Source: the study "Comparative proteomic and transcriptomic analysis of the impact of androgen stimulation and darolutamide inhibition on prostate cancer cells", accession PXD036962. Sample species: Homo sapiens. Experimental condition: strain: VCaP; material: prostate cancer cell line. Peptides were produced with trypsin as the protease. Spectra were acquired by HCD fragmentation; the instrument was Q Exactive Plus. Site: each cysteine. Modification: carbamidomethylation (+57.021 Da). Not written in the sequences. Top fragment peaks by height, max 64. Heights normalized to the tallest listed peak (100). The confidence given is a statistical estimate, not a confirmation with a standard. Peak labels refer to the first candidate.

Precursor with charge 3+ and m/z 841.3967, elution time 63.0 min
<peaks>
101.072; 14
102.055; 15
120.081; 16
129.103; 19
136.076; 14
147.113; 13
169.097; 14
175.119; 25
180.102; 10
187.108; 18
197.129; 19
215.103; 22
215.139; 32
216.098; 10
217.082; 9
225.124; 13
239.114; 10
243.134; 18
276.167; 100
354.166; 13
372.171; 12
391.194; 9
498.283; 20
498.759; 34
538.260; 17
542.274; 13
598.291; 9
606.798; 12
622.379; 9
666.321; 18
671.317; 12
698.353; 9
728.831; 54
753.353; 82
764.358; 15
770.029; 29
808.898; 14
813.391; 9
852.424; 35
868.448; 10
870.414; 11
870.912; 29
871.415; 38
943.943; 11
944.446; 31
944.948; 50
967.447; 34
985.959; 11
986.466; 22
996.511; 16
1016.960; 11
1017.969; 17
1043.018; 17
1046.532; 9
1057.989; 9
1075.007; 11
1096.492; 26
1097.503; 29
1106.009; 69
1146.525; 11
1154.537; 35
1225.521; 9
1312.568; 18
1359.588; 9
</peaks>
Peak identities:
mz,ion
276.167,y2
753.353,y6
1106.009,y18++
852.424,y7
1154.537,y19++
967.447,y8
770.029,y19+++
1097.503,y18-NH3++
1096.492,y9
175.119,y1
215.103,b2
498.283,int. PPFR
666.321,y5
187.108,a2
1312.568,y11
538.260,y4
120.081,F immonium
102.055,E immonium
101.072,Q immonium
216.098,int. QS
391.194,y3
217.082,int. SE
Proposed sequence: VDPPFRPCLQSEEDVSQFDTR, 0.99
Backbone bonds with an ion: 12 of 20
Observed mass: 2521.168 Da